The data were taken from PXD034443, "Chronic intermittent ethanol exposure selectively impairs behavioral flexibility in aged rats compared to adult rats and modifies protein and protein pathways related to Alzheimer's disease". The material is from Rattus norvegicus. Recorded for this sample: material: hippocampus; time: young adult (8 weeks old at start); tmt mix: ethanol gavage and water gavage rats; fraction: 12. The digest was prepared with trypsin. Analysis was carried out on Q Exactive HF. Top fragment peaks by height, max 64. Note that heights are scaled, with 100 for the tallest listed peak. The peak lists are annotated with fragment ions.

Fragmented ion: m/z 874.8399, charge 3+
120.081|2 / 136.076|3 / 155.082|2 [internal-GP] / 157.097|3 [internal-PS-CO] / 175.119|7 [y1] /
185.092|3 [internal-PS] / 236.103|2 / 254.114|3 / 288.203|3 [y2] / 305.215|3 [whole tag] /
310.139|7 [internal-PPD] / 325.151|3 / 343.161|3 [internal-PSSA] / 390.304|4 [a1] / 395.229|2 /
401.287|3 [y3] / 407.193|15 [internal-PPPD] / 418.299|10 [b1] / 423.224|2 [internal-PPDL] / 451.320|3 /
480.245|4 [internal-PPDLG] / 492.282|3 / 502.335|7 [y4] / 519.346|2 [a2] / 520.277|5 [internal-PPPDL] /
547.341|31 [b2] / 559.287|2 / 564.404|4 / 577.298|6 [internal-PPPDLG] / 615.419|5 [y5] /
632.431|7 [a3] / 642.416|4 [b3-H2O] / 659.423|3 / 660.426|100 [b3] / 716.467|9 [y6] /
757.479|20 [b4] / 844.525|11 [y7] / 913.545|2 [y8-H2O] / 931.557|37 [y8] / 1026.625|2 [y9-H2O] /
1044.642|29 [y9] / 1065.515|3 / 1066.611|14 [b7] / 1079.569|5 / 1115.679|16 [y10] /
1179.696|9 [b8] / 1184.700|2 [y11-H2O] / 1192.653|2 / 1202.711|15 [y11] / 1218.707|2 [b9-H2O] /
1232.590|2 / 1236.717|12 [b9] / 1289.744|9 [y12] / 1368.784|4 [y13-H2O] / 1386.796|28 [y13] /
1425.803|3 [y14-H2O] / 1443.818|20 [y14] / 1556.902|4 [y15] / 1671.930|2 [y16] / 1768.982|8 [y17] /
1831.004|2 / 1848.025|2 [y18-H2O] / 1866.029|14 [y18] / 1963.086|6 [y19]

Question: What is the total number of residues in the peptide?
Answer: Peptide length = 22 residues.

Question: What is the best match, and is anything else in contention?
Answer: [+304.2071]-IELPPPDLGPSSALSQTLTLLR [99%]